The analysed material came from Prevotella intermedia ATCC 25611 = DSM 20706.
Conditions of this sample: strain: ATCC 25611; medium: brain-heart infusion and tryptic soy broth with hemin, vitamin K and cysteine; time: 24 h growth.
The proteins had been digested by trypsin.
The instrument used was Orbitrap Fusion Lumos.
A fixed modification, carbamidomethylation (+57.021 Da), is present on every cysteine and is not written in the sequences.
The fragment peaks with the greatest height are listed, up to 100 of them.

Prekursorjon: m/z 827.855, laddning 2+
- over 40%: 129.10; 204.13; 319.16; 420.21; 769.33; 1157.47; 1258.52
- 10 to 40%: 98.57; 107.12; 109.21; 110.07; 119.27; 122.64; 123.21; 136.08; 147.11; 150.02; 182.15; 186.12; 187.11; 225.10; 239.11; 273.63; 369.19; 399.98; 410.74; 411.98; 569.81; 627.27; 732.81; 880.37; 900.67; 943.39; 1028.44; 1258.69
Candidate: ATSHTEMQGYETDGK, probability 99%
Modified residues: none; Explained intensity: 70%; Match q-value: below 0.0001; Protein match: PorT family protein (CTI18_05610, A0A2G8IBC9); Position in protein: 142-156; Observed mass: 1653.695 Da; Residues the ladder does not order: A1-H4, M7-Q8, Y10-E11
Identified fragments:
ion	m/z
y1 +K	147.11
y2 +G	204.13
y3 +D	319.16
y4 +T	420.21
y7 +GYE	769.33
y9 +MQ	1028.44
y10 +E	1157.47
y11 +T	1258.52
b6	627.27
b9 +MQG	943.39
y1-H2O	129.10
y2-H2O	186.12
y2-NH3	187.11
y8-NH3	880.37
y13-H2O 2+	732.81
internal SH	225.10
internal HT	239.11
imm(H)	110.07
imm(Y)	136.08